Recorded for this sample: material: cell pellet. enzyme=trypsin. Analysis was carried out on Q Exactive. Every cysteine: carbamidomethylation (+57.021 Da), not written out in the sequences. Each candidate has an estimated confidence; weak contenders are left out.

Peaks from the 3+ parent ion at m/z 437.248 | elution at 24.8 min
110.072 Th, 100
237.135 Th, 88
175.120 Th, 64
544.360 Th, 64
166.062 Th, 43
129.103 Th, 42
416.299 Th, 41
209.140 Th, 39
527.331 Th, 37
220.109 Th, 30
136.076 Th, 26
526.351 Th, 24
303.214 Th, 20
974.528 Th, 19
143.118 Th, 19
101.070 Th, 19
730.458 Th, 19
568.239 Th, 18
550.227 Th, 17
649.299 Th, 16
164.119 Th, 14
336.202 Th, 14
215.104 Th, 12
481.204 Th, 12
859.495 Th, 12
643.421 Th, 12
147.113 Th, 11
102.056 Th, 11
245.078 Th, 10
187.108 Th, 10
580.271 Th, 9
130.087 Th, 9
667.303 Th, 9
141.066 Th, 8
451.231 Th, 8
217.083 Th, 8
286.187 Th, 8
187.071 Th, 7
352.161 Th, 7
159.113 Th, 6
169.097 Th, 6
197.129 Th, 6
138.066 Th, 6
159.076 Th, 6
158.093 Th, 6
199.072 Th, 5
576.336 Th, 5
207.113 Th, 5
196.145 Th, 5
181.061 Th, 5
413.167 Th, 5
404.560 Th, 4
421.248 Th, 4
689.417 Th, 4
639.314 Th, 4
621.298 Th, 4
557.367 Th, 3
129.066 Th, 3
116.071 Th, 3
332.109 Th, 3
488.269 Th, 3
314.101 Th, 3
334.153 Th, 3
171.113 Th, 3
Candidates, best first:
1. VHVDESVQLKR, probability 0.99
Mods: none | Formula: C56H96N18O18 | Calculated monoisotopic mass: 1308.7150 Da | Bond coverage: 9 of 10 | Protein: RNA-binding protein KhpB (khpB, A0AAE6M8Q9) | Stretches of unproven order: V1-H2
Matched peaks:
101.07 → immonium Q
102.06 → immonium E
110.07 → immonium H
158.09 → y1-NH3+
159.11 → int SV-CO
169.10 → int SV-H2O
175.12 → y1+
187.11 → int SV
199.07 → int ES-H2O
209.14 → a2+
215.10 → int VD
217.08 → int ES
237.14 → b2+
245.08 → int DE
286.19 → y2-NH3+
303.21 → y2+
314.10 → int DES-H2O
332.11 → int DES
334.15 → b6++
336.20 → b3+
352.16 → int HVD
416.30 → y3+
421.25 → y7-H2O++
451.23 → b4+
481.20 → int HVDE
527.33 → y4-NH3+
544.36 → y4+
580.27 → b5+
639.31 → a6+
643.42 → y5+
649.30 → b6-H2O+
667.30 → b6+
730.46 → y6+
859.50 → y7+
974.53 → y8+